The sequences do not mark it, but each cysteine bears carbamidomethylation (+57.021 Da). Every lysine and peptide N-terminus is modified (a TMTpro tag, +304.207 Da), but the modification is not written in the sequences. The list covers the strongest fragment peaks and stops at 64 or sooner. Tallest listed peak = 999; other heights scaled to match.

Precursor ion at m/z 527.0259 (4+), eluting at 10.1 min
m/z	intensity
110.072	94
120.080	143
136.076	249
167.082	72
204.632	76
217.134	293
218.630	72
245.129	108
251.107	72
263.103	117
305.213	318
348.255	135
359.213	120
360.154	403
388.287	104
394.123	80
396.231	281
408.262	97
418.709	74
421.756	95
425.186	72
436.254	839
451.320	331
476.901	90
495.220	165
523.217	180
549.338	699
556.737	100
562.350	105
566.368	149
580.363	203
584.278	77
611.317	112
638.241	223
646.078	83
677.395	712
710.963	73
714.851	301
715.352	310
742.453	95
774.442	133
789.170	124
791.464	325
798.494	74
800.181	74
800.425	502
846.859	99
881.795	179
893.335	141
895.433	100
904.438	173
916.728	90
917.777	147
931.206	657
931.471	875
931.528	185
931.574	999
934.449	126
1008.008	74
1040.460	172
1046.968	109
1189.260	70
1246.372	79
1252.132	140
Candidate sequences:
- MLQPFDYDPNEK [near certain]
Calculated mass: 2104.0796 Da | Mass error: -2.4 ppm | Bonds covered: 7 of 11 | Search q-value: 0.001 | Stretches of unproven order: F5-D8, P9-N10
Identified fragments:
mz,ion
436.254,b1
677.395,b3
549.338,b2
360.154,internal PFD
451.320,y1
791.464,y4
305.213,tag ion
715.352,y9++ isotope
714.851,y9++
396.231,y4++
136.076,immonium Y
638.241,internal PFDYD
580.363,y2
523.217,internal PFDY
120.080,immonium F
774.442,b4
562.350,y2-H2O
408.262,a1
394.123,internal DYD
584.278,y7-NH3++

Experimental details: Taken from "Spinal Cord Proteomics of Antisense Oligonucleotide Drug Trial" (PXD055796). Sample from Homo sapiens. Sample conditions: run type: fraction series; material: spinal cord tissue; extract: high-pH reversed-phase peptide fraction; fraction: 86. Proteolysis was carried out with trypsin. How were the spectra acquired? On Orbitrap Astral, using HCD.